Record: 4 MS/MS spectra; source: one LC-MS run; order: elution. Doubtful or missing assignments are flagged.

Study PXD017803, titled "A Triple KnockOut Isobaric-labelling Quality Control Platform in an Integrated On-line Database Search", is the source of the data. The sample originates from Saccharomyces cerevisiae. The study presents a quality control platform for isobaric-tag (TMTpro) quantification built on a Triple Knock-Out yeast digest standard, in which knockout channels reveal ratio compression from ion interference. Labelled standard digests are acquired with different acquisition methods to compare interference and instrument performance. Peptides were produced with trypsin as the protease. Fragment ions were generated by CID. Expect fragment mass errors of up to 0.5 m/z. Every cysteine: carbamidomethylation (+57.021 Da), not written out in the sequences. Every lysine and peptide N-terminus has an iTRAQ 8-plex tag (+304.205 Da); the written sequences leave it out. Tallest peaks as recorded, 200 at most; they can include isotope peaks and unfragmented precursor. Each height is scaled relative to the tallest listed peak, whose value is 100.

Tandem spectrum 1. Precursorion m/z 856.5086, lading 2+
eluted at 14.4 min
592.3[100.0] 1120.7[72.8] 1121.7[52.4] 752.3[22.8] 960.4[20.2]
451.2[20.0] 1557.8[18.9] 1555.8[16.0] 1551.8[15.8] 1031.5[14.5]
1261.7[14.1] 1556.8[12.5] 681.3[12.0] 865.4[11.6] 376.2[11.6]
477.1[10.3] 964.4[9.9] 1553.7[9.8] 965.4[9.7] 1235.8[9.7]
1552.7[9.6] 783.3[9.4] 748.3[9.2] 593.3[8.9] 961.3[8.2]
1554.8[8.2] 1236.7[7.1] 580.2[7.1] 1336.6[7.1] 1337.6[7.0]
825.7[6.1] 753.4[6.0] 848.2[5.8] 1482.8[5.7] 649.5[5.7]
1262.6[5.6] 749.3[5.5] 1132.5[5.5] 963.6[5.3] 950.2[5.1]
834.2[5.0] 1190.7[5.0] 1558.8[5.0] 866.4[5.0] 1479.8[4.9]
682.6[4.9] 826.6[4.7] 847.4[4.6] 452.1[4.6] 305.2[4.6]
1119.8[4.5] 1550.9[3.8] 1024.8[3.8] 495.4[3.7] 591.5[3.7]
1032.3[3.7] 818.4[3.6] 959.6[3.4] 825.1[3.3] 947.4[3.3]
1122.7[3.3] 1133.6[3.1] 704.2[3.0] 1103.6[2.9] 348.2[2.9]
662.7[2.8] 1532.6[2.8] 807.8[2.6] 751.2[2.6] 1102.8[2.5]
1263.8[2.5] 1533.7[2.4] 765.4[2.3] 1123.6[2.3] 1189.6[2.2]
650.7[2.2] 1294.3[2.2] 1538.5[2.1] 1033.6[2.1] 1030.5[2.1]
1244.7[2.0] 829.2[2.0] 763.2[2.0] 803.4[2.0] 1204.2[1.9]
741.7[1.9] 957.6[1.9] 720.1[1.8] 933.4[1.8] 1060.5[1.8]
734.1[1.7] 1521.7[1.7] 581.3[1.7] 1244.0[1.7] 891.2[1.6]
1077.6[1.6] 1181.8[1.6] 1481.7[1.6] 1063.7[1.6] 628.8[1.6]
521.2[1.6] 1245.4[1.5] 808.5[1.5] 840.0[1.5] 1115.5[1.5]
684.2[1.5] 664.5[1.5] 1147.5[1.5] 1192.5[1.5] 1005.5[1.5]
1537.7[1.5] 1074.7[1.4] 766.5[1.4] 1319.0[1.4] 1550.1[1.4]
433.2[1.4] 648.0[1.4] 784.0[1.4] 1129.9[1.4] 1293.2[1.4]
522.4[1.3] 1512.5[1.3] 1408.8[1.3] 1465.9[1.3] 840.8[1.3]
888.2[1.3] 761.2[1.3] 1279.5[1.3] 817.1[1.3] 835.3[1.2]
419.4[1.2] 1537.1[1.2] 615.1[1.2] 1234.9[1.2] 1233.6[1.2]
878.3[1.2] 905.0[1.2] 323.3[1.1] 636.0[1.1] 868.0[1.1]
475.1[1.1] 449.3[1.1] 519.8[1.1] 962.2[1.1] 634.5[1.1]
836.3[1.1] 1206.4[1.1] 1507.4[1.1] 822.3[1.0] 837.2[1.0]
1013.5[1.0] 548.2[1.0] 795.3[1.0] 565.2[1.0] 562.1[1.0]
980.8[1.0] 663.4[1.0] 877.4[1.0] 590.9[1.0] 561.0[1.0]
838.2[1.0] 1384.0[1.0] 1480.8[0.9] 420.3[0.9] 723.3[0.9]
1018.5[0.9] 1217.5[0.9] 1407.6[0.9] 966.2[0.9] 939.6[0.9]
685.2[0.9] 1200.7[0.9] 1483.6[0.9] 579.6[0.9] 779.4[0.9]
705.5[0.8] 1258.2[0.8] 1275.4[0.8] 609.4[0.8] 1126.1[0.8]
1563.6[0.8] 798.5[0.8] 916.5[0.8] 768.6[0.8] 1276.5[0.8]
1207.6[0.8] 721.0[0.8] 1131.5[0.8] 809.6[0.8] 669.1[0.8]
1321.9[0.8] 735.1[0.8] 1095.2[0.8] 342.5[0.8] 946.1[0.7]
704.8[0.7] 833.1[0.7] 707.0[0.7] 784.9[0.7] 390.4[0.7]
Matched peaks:
348.2: a(1)
376.2: b(1)
451.2: y(1)
452.1: y(1) 13C
477.1: b(2)
580.2: y(2)
581.3: y(2) 13C
592.3: b(3)
593.3: b(3) 13C
681.3: y(3)
748.3: b(5)
749.3: b(5) 13C
752.3: y(4)
753.4: y(4) 13C
865.4: y(5)
866.4: y(5) 13C
960.4: b(7)
961.3: b(7) 13C
964.4: y(6)
1031.5: b(8)
1032.3: b(8) 13C
1103.6: y(8)-NH3
1120.7: y(8)
1121.7: y(8) 13C
1132.5: b(9)
1133.6: b(9) 13C
1235.8: y(9)
1236.7: y(9) 13C
1244.7: b(10)-NH3
1261.7: b(10)
1262.6: b(10) 13C
1336.6: y(10)
1337.6: y(10) 13C
Peptide matches: {"ATN[Deamidated]GVVIATEK": 0.99}

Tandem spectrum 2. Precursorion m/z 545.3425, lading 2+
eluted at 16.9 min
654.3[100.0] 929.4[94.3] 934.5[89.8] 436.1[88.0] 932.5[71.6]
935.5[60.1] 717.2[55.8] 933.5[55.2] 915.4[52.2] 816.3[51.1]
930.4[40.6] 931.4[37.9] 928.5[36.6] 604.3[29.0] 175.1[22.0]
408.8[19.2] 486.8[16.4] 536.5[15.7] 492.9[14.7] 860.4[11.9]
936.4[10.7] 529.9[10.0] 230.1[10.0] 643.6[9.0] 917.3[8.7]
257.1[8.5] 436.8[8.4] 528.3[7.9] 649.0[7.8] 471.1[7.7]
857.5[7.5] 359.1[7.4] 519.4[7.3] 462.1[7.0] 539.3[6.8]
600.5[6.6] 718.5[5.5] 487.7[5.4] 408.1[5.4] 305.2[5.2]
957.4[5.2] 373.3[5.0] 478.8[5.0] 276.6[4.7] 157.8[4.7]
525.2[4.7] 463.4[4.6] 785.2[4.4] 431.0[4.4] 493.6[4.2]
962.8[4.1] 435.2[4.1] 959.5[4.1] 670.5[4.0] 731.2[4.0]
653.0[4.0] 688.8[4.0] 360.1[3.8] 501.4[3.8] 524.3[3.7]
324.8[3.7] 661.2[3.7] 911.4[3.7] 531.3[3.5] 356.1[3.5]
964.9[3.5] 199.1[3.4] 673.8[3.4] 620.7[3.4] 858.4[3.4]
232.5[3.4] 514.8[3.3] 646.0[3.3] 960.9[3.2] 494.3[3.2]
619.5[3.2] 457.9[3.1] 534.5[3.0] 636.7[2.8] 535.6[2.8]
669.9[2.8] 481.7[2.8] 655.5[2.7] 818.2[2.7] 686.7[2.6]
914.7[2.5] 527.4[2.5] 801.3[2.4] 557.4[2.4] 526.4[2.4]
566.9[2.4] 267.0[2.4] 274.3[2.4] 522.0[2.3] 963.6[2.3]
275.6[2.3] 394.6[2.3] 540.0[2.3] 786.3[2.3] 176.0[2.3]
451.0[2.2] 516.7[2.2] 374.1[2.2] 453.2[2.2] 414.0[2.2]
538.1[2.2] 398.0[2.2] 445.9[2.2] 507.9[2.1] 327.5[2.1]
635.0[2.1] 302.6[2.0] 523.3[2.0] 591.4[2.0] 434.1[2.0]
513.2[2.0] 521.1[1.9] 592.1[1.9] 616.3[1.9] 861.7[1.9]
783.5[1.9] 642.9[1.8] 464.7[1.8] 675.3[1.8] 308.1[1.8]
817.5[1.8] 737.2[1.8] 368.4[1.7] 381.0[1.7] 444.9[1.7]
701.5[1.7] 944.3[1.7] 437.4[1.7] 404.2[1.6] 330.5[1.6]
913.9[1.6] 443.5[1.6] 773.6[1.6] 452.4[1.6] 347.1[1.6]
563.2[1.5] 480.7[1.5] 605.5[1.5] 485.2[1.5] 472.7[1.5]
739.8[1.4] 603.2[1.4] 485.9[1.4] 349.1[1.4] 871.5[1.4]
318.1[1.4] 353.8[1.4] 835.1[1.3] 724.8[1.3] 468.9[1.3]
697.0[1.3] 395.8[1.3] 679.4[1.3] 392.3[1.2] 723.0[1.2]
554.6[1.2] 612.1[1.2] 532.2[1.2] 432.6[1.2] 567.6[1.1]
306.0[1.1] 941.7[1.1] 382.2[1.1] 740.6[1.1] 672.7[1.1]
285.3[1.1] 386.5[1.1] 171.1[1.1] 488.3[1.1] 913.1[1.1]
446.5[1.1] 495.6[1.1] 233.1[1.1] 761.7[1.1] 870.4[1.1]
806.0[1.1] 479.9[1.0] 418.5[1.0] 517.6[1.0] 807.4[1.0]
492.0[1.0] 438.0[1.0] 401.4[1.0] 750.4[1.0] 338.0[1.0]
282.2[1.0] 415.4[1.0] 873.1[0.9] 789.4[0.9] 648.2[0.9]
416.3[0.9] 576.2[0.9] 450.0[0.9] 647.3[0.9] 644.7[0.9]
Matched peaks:
175.1: y(1)
257.1: y(2)-NH3
373.3: y(3)
436.1: b(1)
536.5: precursor-H2O^2+
557.4: y(5)
604.3: b(3)
654.3: y(6)
655.5: y(6) 13C
717.2: b(4)
816.3: b(5)
817.5: b(5) 13C
915.4: b(6)
Peptide matches: {"MPAIVVR": 0.99}
Specificity: one end was not made by the enzyme

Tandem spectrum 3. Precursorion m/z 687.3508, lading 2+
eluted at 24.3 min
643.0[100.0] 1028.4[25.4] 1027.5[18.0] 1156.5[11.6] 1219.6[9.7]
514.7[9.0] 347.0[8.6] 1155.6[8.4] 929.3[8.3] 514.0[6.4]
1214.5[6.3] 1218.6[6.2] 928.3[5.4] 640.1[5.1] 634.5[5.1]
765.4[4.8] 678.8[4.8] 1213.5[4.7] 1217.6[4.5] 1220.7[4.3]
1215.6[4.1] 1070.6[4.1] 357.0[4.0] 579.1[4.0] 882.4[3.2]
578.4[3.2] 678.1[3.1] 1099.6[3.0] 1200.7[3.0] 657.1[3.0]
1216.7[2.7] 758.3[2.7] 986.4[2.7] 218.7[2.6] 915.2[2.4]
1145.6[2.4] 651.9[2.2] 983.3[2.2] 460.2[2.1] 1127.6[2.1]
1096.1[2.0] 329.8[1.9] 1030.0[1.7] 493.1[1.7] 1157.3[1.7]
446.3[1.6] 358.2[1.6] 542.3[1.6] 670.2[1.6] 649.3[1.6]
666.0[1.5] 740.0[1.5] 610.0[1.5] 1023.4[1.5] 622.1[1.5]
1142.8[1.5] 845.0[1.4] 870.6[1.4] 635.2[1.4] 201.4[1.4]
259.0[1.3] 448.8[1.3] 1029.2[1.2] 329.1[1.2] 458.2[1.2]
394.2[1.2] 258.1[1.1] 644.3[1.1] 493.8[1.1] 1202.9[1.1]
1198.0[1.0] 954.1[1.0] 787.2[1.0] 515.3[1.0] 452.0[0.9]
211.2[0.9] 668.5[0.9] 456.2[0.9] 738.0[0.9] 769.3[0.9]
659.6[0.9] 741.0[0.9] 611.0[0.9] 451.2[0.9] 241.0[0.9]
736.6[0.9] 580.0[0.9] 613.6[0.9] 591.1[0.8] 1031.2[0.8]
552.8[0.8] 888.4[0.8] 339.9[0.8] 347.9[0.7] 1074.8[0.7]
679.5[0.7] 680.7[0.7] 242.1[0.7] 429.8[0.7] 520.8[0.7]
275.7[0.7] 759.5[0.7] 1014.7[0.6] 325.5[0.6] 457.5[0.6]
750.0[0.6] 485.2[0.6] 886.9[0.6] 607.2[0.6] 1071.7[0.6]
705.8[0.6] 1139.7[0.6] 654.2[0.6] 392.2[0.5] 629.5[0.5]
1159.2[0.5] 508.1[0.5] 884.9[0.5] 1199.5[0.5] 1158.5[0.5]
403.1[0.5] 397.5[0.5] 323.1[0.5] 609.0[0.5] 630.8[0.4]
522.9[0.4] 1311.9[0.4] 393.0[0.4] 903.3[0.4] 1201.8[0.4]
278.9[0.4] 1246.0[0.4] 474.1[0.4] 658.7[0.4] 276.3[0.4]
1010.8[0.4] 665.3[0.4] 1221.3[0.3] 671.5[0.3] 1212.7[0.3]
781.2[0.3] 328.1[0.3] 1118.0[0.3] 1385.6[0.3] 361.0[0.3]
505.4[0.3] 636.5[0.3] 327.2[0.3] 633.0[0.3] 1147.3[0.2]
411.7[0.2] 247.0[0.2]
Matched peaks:
347.0: y(3)
634.5: b(3)
765.4: b(4)
928.3: b(5)
1027.5: b(6)
1127.6: a(7)
1155.6: b(7)
Peptide matches: {"SIEMYVQEA": 0.75, "anything else": 0.25}

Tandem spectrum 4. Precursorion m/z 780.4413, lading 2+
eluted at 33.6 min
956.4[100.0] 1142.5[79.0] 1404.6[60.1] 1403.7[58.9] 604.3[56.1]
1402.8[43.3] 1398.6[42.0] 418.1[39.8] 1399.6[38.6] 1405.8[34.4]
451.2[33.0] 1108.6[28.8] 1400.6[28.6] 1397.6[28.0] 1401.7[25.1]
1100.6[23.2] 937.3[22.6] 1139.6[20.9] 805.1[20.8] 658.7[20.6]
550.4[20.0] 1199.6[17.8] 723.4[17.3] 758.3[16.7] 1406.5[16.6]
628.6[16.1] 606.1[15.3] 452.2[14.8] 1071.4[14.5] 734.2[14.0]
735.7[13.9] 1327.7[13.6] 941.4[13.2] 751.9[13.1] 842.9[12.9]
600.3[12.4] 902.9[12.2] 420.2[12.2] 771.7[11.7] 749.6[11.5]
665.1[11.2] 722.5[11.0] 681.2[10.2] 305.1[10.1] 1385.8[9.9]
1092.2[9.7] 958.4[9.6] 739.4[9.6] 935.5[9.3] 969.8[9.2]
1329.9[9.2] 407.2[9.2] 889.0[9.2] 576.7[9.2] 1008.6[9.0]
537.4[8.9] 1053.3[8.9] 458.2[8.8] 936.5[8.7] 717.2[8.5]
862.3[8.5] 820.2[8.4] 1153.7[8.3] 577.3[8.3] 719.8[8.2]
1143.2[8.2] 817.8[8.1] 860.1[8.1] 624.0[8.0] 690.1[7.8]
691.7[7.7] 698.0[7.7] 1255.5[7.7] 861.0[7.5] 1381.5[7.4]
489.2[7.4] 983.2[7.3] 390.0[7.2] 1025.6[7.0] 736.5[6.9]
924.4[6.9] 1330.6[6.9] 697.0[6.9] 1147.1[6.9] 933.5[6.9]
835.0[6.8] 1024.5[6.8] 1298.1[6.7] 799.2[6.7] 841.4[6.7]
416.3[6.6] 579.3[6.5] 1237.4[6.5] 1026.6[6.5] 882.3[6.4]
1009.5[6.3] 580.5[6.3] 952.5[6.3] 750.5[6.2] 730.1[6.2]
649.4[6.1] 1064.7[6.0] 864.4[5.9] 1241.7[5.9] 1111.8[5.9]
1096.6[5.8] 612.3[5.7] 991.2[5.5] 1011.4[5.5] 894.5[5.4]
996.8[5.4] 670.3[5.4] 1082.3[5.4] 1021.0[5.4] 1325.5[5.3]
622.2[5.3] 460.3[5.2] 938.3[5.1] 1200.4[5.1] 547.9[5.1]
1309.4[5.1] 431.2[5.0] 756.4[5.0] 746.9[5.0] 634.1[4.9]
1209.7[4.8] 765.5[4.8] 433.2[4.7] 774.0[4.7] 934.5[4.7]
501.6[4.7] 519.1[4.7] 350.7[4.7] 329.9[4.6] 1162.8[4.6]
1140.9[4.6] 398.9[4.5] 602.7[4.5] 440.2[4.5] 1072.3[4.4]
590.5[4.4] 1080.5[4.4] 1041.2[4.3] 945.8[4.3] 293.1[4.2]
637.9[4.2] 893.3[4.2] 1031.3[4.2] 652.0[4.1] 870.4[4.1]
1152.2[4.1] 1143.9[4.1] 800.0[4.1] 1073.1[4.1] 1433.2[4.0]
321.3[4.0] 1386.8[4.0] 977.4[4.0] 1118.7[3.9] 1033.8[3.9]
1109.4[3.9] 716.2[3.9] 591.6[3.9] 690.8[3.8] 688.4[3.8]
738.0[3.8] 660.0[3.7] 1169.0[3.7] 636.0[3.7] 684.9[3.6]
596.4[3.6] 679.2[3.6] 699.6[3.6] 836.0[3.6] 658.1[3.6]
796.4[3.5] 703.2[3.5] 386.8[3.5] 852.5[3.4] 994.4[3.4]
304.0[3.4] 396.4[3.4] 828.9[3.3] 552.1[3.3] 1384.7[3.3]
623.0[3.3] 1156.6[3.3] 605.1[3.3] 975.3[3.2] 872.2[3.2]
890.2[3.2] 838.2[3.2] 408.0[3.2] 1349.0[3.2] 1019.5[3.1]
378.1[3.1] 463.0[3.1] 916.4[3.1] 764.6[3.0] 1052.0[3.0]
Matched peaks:
418.1: b(1)
460.3: y(4)
489.2: b(2)
604.3: b(3)
605.1: b(3) 13C
937.3: b(6)
938.3: b(6) 13C
956.4: y(8)
1071.4: y(9)
1072.3: y(9) 13C
1100.6: b(7)
1142.5: y(10)
1199.6: b(8)
1200.4: b(8) 13C
1385.8: b(10)
1386.8: b(10) 13C
Peptide matches: {"IADSFVYVVSR": 0.99}
Specificity: one end was not made by the enzyme